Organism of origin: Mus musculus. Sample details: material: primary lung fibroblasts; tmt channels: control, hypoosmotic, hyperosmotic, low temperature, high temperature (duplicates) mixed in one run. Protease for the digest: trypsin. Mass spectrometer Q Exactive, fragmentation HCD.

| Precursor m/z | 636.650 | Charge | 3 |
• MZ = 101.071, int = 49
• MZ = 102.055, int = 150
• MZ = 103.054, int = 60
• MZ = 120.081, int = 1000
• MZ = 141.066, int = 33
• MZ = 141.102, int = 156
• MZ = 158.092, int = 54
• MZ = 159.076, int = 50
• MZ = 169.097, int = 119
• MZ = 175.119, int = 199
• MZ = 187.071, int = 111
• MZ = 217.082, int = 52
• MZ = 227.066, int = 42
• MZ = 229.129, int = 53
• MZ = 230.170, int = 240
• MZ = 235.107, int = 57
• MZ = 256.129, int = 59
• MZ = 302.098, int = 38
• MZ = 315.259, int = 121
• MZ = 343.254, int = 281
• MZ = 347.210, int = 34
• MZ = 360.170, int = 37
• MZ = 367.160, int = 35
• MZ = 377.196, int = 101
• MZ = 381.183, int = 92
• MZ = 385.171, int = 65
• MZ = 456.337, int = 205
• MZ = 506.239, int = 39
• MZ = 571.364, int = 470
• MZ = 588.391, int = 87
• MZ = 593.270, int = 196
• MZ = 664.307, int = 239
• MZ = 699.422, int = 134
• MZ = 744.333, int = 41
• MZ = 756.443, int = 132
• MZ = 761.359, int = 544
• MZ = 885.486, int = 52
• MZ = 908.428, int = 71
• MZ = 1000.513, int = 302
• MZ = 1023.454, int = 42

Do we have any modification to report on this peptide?
Yes; a TMT 6/10/11-plex tag on the N-terminus.

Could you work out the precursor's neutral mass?
The m/z less the proton mass (1.00728), all multiplied by 3, is 1906.928 Da.

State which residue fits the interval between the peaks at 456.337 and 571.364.
Gap: 115.027 | Match: aspartate (D) | Residue mass: 115.027

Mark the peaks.
175.119 (y1 +R), 377.196 (y3 +MA), 506.239 (y4 +E), 593.270 (y5 +S), 664.307 (y6 +A), 761.359 (y7 +P), 381.183 (y7^2), 908.428 (y8 +F), 1023.454 (y9 +D), 343.254 (b1 +(tmt)-I), 456.337 (b2 +L), 571.364 (b3 +D), 699.422 (b4 +Q), 756.443 (b5 +G), 885.486 (b6 +E), 1000.513 (b7 +D), 158.092 (y1-NH3), 229.129 (y2-NH3), 360.170 (y3-NH3), 744.333 (y7-NH3), 315.259 (a1), 141.066 (int AS-H2O), 141.102 (int PA-CO), 159.076 (int AS), 169.097 (int PA), 187.071 (int GE), 217.082 (int SE), 256.129 (int PAS), 302.098 (int GED), 385.171 (int PASE), 101.071 (immonium Q), 102.055 (immonium E), 120.081 (immonium F), 230.170 (cleaved tag)

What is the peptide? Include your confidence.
{"(tmt)-ILDQGEDFPASEMAR": "99%"}

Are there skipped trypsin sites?
Zero.

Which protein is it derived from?
Endoplasmic reticulum resident protein 29 (Erp29, P57759), residues 211 to 225.